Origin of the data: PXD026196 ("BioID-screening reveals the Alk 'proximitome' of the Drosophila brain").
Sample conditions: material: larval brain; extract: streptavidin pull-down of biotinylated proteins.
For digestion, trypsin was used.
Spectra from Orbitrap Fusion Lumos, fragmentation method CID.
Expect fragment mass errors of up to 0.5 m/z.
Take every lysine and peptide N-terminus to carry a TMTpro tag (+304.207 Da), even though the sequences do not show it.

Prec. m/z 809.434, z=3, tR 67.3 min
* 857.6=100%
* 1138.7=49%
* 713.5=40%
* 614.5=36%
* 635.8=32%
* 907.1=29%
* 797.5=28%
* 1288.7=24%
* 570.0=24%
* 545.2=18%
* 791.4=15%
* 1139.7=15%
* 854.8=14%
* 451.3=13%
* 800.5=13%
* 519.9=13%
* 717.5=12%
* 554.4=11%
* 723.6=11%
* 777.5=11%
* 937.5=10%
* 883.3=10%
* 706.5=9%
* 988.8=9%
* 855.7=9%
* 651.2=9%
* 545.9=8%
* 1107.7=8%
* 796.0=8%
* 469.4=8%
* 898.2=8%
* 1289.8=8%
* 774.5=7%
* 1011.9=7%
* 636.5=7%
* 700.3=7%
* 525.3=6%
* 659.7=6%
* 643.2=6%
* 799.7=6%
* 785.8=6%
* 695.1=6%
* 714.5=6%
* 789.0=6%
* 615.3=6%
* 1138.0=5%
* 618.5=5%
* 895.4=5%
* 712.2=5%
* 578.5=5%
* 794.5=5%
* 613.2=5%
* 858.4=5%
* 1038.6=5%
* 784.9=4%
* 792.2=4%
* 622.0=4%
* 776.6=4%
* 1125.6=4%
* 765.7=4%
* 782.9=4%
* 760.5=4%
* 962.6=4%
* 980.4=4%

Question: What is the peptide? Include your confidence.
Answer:
- GANAVGYTSYPDNVVYK (99%)

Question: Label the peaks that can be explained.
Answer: [(451.3, "y1"), (519.9, "b8(2+)"), (554.4, "b9-H2O(2+)"), (570.0, "y7(2+)"), (614.5, "y2"), (615.3, "y2+i"), (618.5, "b4"), (635.8, "b10-H2O(2+)"), (651.2, "y8(2+)"), (695.1, "y9(2+)"), (713.5, "y3"), (714.5, "y3+i"), (717.5, "b5"), (774.5, "b6"), (857.6, "b14(2+)"), (907.1, "b15(2+)"), (937.5, "b7"), (988.8, "b16(2+) or y15-H2O(2+)"), (1038.6, "b8"), (1107.7, "b9-H2O"), (1125.6, "b9"), (1138.7, "y7"), (1139.7, "y7+i"), (1288.7, "b10"), (1289.8, "b10+i")]